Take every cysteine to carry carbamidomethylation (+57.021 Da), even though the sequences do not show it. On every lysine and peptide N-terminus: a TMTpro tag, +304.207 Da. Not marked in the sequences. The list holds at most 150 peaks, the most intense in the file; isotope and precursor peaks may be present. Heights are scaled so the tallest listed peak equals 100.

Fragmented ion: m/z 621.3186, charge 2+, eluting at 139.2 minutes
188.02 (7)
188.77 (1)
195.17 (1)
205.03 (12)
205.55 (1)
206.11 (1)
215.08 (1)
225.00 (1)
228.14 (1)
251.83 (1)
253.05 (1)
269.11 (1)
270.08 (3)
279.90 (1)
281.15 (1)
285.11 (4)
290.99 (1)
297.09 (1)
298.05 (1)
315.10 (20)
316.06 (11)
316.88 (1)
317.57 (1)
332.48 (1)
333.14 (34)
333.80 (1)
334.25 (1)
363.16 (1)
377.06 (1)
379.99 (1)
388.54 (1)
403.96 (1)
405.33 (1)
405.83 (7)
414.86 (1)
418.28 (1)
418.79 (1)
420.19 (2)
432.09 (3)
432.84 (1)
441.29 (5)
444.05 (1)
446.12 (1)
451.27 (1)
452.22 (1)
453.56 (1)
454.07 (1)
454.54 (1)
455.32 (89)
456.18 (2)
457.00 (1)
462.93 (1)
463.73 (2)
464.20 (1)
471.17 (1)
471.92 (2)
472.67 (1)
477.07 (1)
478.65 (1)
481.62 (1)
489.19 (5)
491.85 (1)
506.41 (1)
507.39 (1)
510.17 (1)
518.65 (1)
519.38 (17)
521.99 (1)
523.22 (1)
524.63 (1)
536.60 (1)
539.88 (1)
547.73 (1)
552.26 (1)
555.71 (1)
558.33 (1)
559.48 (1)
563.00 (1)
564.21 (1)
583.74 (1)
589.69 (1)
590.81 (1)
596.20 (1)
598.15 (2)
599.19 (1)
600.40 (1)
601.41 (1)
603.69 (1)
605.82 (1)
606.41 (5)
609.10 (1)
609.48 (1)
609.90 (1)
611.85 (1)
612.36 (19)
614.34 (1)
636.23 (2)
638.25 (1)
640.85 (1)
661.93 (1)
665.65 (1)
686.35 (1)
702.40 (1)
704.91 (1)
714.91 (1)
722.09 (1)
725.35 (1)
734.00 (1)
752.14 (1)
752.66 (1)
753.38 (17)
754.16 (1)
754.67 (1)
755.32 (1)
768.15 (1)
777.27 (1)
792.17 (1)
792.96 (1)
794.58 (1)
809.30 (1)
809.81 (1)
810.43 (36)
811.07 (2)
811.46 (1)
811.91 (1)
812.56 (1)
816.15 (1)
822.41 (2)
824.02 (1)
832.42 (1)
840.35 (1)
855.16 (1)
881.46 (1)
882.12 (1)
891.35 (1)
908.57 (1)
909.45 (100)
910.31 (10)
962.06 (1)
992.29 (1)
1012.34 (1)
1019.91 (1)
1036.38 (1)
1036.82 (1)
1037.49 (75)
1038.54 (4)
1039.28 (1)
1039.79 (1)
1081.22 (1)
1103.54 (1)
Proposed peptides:
  DWFGVQW (99%)
Modifications: only the fixed ones | Molecular formula: C55[13C]7H81N11[15N]2O14 | Monoisotopic mass: 1240.6201 Da | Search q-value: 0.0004 | Measured neutral mass: 1240.623 Da
Annotation: 188.02 y1-NH3, 205.03 y1, 315.10 y2-H2O, 333.14 y2, 432.09 y3, 489.19 y4, 606.41 b2, 612.36 parent-H2O++, 636.23 y5, 753.38 b3, 810.43 b4, 822.41 y6, 909.45 b5, 910.31 b5 iso1, 1037.49 b6, 1038.54 b6 iso1

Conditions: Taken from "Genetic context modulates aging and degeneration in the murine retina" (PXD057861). Organism: Mus musculus. Digested with trypsin. The instrument was Orbitrap Eclipse, and the fragmentation method was CID. Low-resolution MS/MS; allow 0.5 m/z on fragment masses.